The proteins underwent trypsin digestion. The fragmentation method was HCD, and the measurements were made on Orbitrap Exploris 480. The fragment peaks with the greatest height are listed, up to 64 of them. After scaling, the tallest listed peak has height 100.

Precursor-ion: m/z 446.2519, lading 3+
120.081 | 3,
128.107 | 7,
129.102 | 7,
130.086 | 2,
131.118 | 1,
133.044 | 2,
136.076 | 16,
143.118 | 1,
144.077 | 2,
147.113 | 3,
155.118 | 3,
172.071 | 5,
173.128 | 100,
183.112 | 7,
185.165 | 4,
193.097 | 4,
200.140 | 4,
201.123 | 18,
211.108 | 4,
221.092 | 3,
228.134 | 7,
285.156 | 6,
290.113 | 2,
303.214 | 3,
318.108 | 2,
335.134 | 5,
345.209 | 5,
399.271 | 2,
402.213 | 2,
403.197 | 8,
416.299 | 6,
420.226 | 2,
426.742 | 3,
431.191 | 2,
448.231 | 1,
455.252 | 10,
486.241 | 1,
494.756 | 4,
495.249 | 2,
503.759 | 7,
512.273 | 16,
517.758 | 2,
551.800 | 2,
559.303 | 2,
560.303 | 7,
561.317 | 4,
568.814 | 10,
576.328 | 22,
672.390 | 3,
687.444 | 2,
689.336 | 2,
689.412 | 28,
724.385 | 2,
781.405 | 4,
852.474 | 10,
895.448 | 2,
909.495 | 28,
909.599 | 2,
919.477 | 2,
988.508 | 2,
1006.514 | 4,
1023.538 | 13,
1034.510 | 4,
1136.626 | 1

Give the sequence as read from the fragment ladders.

Precursor m/z = 446.2519, charge = 3+, neutral mass = 1335.734 Da.

y ladder (C-terminus first), start = water + proton (19.018):
y1 147.113: +128.095 = K
y2 303.214: +156.101 = R
y3 416.299: +113.085 = L/I
y4 576.328: +160.029 = C(+57.02)
y5 689.412: +113.084 = L/I
y6 852.474: +163.062 = Y
y7 909.495: +57.021 = G
y8 1023.538: +114.043 = N
y9 1136.626: +113.088 = L/I
End of the y ladder to MH+: 200.12 = possibly L/I + S, or T + V (order not shown)

These singly charged ions give only part of the sequence: (200.12 Da)LNGYLC[Carbamidomethyl]LRK. L = Leu or Ile.

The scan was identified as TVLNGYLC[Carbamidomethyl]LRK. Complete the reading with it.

- TV: calculated 200.116, observed 200.12
The peptide's calculated mass is 1335.733 Da.

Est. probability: 99%
What each peak is:
m/z 129.102: y1-H2O
m/z 130.086: y1-NH3
m/z 133.044: C(cam) immonium
m/z 136.076: Y immonium
m/z 144.077: NG-CO internal
m/z 147.113: y1
m/z 172.071: NG internal
m/z 173.128: a2
m/z 183.112: b2-H2O
m/z 193.097: GY-CO internal
m/z 200.140: y3-NH3^2
m/z 201.123: b2
m/z 221.092: GY internal
m/z 228.134: LN internal
m/z 285.156: LNG internal
m/z 303.214: y2
m/z 335.134: NGY internal
m/z 345.209: y5^2
m/z 399.271: y3-NH3
m/z 416.299: y3
m/z 426.742: y6^2
m/z 455.252: y7^2
m/z 503.759: y8-NH3^2
m/z 512.273: y8^2
m/z 559.303: y4-NH3
m/z 560.303: y9-NH3^2
m/z 568.814: y9^2
m/z 576.328: y4
m/z 672.390: y5-NH3
m/z 689.412: y5
m/z 852.474: y6
m/z 909.495: y7
m/z 1006.514: y8-NH3
m/z 1023.538: y8
m/z 1136.626: y9